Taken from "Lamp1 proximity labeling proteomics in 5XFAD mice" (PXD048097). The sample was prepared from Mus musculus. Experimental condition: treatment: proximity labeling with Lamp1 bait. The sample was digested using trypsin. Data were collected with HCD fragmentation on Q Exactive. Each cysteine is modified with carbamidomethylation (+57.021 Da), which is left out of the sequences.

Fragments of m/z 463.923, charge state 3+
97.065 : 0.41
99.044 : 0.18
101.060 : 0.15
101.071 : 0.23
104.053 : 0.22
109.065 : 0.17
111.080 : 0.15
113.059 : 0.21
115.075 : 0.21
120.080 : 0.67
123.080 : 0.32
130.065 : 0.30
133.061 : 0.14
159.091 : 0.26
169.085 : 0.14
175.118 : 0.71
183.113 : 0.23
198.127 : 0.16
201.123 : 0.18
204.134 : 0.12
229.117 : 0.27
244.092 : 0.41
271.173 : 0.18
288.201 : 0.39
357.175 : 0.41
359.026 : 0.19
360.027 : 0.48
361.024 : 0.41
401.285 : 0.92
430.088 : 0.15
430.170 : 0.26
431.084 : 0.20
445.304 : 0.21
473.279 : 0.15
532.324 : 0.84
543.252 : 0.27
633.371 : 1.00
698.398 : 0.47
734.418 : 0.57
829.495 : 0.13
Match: LDQWLTTMLLR (confident, 99%)
Mods: none | Molecular formula: C63H104N16O17S | Explained intensity: 55% | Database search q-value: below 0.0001 | Precursor neutral mass: 1388.747 Da | Stretches of unproven order: L1-D2
Peak labels:
97.065 : 0.41 <unassigned>
99.044 : 0.18 <unassigned>
101.060 : 0.15 <unassigned>
101.071 : 0.23 <imm. Q>
104.053 : 0.22 <imm. M>
109.065 : 0.17 <unassigned>
111.080 : 0.15 <unassigned>
113.059 : 0.21 <unassigned>
115.075 : 0.21 <unassigned>
120.080 : 0.67 <unassigned>
123.080 : 0.32 <unassigned>
130.065 : 0.30 <unassigned>
133.061 : 0.14 <unassigned>
159.091 : 0.26 <imm. W>
169.085 : 0.14 <unassigned>
175.118 : 0.71 <y1>
183.113 : 0.23 <unassigned>
198.127 : 0.16 <unassigned>
201.123 : 0.18 <a2>
204.134 : 0.12 <unassigned>
229.117 : 0.27 <b2>
244.092 : 0.41 <internal DQ>
271.173 : 0.18 <y2-NH3>
288.201 : 0.39 <y2>
357.175 : 0.41 <b3>
359.026 : 0.19 <unassigned>
360.027 : 0.48 <unassigned>
361.024 : 0.41 <unassigned>
401.285 : 0.92 <y3>
430.088 : 0.15 <unassigned>
430.170 : 0.26 <internal DQW>
431.084 : 0.20 <unassigned>
445.304 : 0.21 <unassigned>
473.279 : 0.15 <unassigned>
532.324 : 0.84 <y4>
543.252 : 0.27 <b4>
633.371 : 1.00 <y5>
698.398 : 0.47 <unassigned>
734.418 : 0.57 <y6>
829.495 : 0.13 <y7-H2O>